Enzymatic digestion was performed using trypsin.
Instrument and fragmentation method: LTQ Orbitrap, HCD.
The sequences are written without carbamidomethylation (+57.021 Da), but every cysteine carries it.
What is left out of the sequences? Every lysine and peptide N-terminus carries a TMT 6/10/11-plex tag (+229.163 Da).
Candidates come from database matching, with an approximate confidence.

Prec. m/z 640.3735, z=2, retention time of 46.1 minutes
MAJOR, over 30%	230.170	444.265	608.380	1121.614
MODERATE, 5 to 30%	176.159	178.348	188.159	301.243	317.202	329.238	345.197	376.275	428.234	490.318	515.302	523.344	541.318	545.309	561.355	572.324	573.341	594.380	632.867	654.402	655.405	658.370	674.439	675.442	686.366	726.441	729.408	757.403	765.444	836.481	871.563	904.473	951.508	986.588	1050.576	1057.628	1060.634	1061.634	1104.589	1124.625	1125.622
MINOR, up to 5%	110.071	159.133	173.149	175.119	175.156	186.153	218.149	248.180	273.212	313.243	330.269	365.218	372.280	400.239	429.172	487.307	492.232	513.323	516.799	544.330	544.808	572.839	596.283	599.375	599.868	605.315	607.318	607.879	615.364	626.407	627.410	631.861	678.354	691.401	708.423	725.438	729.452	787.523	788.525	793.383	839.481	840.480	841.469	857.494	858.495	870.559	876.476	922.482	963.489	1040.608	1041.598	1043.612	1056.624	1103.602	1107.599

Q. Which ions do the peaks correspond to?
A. 376.275 is y1 +K; 523.344 is y2 +F; 594.380 is y3 +A; 708.423 is y4 +N; 765.444 is y5 +G; 836.481 is y6 +A; 951.508 is y7 +D; 329.238 is b1 +V; 444.265 is b2 +D; 515.302 is b3 +A; 572.324 is b4 +G; 686.366 is b5 +N; 757.403 is b6 +A; 904.473 is b7 +F; 691.401 is y4-NH3; 301.243 is a1; 487.307 is a3; 544.330 is a4; 658.370 is a5; 729.408 is a6; 876.476 is a7; 631.861 is p-NH3++; 230.170 is intact tag

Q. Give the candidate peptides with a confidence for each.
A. VDAGNAFK [almost certain, 99%]

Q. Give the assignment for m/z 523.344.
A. The ion at m/z 523.344 is y2, corresponding to the last 2 residues (FK), charge 1+.

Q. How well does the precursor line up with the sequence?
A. Theoretical m/z = 640.3742, thus error = -1.0 ppm.